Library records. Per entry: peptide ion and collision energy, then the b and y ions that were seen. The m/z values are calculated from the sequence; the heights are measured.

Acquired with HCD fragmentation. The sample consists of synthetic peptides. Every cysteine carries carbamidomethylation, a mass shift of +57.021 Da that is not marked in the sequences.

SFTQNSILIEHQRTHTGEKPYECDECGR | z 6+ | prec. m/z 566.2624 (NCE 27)
175.119:0.204 y1
196.589:0.073 y3^2
232.140:0.426 y2
235.108:0.781 b2
336.155:0.113 b3
392.171:1.000 y3
464.214:0.121 b4
521.214:0.329 y4
578.257:0.268 b5
665.289:0.486 b6
753.992:0.186 y18^3
797.006:0.420 y19^3
834.701:0.164 y20^3
872.396:0.192 y21^3

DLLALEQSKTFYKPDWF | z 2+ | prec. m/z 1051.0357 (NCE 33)
166.086:0.019 y1
229.118:0.830 b2
342.202:1.000 b3
352.166:0.357 y2
413.239:0.897 b4
467.193:0.035 y3
526.324:0.187 b5
564.245:0.695 y4
616.311:0.011 y9^2
655.366:0.139 b6
692.340:0.299 y5
783.425:0.040 b7
788.378:0.027 y12^2
817.943:0.028 b14^2
844.920:0.038 y13^2
855.404:0.070 y6
870.457:0.043 b8
875.457:0.044 b15^2
880.438:0.065 y14^2
936.980:0.027 y15^2
968.496:0.018 b16^2
1002.472:0.050 y7
1099.599:0.081 b10
1103.520:0.075 y8
1231.615:0.038 y9
1246.668:0.053 b11
1318.647:0.042 y10
1409.731:0.039 b12
1446.705:0.023 y11
1537.826:0.021 b13
1575.748:0.015 y12

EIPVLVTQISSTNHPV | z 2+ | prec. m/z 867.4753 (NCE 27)
215.139:0.228 y2
243.134:0.079 b2
340.187:0.054 b3
352.198:0.034 y3
439.255:0.113 b4
466.241:0.029 y4
552.339:0.117 b5
651.408:0.111 b6
654.321:0.131 y6
741.353:0.318 y7
746.412:1.000 y14^2
752.455:0.038 b7
854.437:0.231 y8
880.514:0.037 b8
982.495:0.148 y9
1083.543:0.654 y10
1182.611:0.325 y11
1295.695:0.234 y12
1394.764:0.027 y13
1491.817:0.123 y14

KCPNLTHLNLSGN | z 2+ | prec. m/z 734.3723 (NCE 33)
133.061:0.412 y1
190.082:0.196 y2
277.114:0.278 y3
289.133:1.000 b2
390.198:0.105 y4
426.213:0.280 b7^2
482.755:0.193 b8^2
504.241:0.072 y5
539.777:0.934 b9^2
590.309:0.024 y11^2
596.319:0.205 b10^2
613.313:0.069 b5
617.325:0.072 y6
639.835:0.129 b11^2
668.346:0.082 b12^2
670.325:0.040 y12^2
714.360:0.120 b6
754.384:0.245 y7
851.419:0.163 b7
855.432:0.107 y8
964.503:0.094 b8
968.516:0.040 y9
1078.546:0.092 b9
1082.559:0.039 y10
1179.612:0.439 y11
1191.630:0.041 b10
1339.642:0.071 y12

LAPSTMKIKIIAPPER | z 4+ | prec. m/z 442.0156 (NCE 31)
175.119:0.367 y1
185.128:0.308 b2
249.637:0.366 y4^2
285.156:0.021 y5^2
304.162:0.032 y2
341.698:0.015 y6^2
401.214:0.506 y3
462.287:0.023 y8^2
485.791:0.130 b9^2
498.267:1.000 y4
527.645:0.311 y14^3
542.333:0.203 b10^2
551.324:0.074 y15^3
569.304:0.558 y5
582.877:0.037 y10^2
648.397:0.039 y11^2
682.388:0.422 y6
698.921:0.078 y12^2
742.437:0.217 y13^2
795.472:0.159 y7
923.567:0.062 y8
970.575:0.038 b9
1036.651:0.023 y9
1083.659:0.039 b10

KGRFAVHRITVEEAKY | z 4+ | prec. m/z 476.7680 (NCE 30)
182.081:1.000 y1
280.669:0.004 b5^2
310.176:0.020 y2
330.203:0.007 b6^2
381.213:0.022 y3
389.568:0.013 b10^3
415.891:0.007 y10^3
422.591:0.009 b11^3
465.605:0.032 b12^3
508.620:0.053 b13^3
510.256:0.012 y4
532.299:0.023 b14^3
554.803:0.005 y9^2
560.330:0.010 b5
574.997:0.009 b15^3
583.849:0.011 b10^2
592.657:0.074 y15^3
633.383:0.020 b11^2
639.298:0.013 y5
697.904:0.044 b12^2
762.426:0.082 b13^2
797.944:0.069 b14^2

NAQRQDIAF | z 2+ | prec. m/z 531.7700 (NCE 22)
166.086:0.538 y1
186.087:0.085 b2
237.123:0.806 y2
314.146:0.030 b3
350.207:0.027 y3
357.170:0.230 b6^2
413.712:0.634 b7^2
439.230:0.017 y7^2
449.230:0.696 b8^2
465.234:0.013 y4
470.247:0.031 b4
474.749:0.039 y8^2
593.293:0.012 y5
598.306:0.042 b5
713.333:0.354 b6
749.394:0.075 y6
826.417:1.000 b7
877.453:0.150 y7
897.454:0.602 b8
948.490:0.010 y8

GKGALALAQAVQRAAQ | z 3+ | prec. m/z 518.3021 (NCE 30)
147.076:0.386 y1
186.124:0.088 b2
218.114:0.125 y2
243.145:0.007 b3
249.655:0.014 b6^2
287.159:0.028 y5^2
289.151:0.027 y3
306.197:0.090 b7^2
314.182:0.063 b4
336.693:0.113 y6^2
341.716:0.179 b8^2
372.212:0.026 y7^2
405.745:0.094 b9^2
436.241:0.033 y8^2
441.264:0.107 b10^2
445.252:0.242 y4
471.759:0.012 y9^2
490.798:0.008 b11^2
498.303:0.477 b6
528.301:0.004 y10^2
554.827:0.007 b12^2
573.310:1.000 y5
611.388:0.614 b7
632.878:0.104 b13^2
668.396:0.126 b14^2
672.379:0.768 y6
682.425:0.337 b8
703.915:0.114 b15^2
743.416:0.807 y7
810.483:0.184 b9
871.474:0.193 y8
881.520:0.205 b10
942.512:0.053 y9
980.589:0.035 b11
1108.647:0.004 b12

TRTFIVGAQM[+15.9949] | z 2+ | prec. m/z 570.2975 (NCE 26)
166.053:0.995 y1
258.156:0.066 b2
294.112:0.563 y2
310.182:0.002 b5^2
359.204:0.025 b3
359.716:0.009 b6^2
365.149:0.145 y3
388.227:0.053 b7^2
422.170:0.580 y4
423.745:0.131 b8^2
487.775:0.038 b9^2
506.272:0.106 b4
521.239:0.365 y5
619.356:0.553 b5
634.323:0.051 y6
718.425:1.000 b6
775.446:0.246 b7
781.391:0.006 y7
846.483:0.587 b8
882.439:0.018 y8
974.542:0.597 b9

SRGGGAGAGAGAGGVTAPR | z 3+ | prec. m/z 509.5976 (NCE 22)
272.166:0.126 y5^2
272.172:0.126 y2
307.654:0.051 b8^2
329.188:0.049 y7^2
336.165:0.190 b9^2
343.209:0.190 y3
358.183:0.056 b4
364.706:0.027 y8^2
371.683:0.341 b10^2
393.217:0.118 y9^2
400.194:0.722 b11^2
435.712:0.433 b12^2
444.257:0.626 y4
457.246:0.071 y11^2
464.223:0.309 b13^2
486.242:0.035 b6
492.734:0.262 b14^2
542.268:0.223 b15^2
543.263:0.051 b7
592.792:0.163 b16^2
600.346:0.391 y6
614.300:0.114 b8
628.311:0.075 b17^2
657.368:1.000 y7
671.322:0.272 b9
728.405:0.146 y8
742.359:0.233 b10
785.426:0.411 y9
799.381:0.220 b11
870.418:0.054 b12
927.439:0.030 b13
984.461:0.089 b14

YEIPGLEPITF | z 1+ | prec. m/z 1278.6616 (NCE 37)
166.086:0.179 y1
267.134:0.893 y2
293.113:1.000 b2
380.218:0.040 y3
406.197:0.150 b3
477.271:0.394 y4
503.250:0.050 b4
560.271:0.291 b5
606.313:0.021 y5
673.356:0.026 b6
802.398:0.018 b7
873.472:0.061 y8

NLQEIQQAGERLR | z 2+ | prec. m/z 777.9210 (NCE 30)
175.119:1.000 y1
228.134:0.248 b2
288.203:0.230 y2
356.193:0.466 b3
444.304:0.431 y3
479.265:0.063 y8^2
485.235:0.735 b4
535.807:0.606 y9^2
598.320:0.127 b5
600.328:0.103 y10^2
630.368:0.125 y5
664.357:0.441 y11^2
701.405:0.088 y6
726.378:0.283 b6
829.464:0.253 y7
854.437:0.085 b7
925.474:0.092 b8
957.522:0.360 y8
1070.607:0.092 y9
1267.639:0.126 b11
1380.723:0.242 b12

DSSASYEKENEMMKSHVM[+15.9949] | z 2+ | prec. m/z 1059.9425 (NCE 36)
166.053:0.556 y1
203.066:0.632 b2
265.122:1.000 y2
290.098:0.433 b3
361.135:0.467 b4
402.181:0.977 y3
448.167:0.471 b5
489.213:0.737 y4
617.308:0.332 y5
690.309:0.133 y11^2
740.273:0.106 b7
748.348:0.154 y6
859.356:0.120 b15^2
879.389:0.160 y7
997.411:0.361 b9

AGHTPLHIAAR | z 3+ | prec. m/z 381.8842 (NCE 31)
129.066:0.039 b2
175.119:0.242 y1
215.642:0.020 y4^2
246.156:0.076 y2
266.125:0.141 b3
284.172:0.424 y5^2
317.193:0.809 y3
340.714:0.069 y6^2
357.688:0.135 b7^2
367.172:0.170 b4
389.240:0.191 y7^2
414.230:0.023 b8^2
430.277:1.000 y4
439.764:0.235 y8^2
449.748:0.009 b9^2
464.225:0.043 b5
567.336:0.325 y5
577.309:0.127 b6
680.420:0.089 y6
714.368:0.031 b7
777.473:0.154 y7
878.521:0.021 y8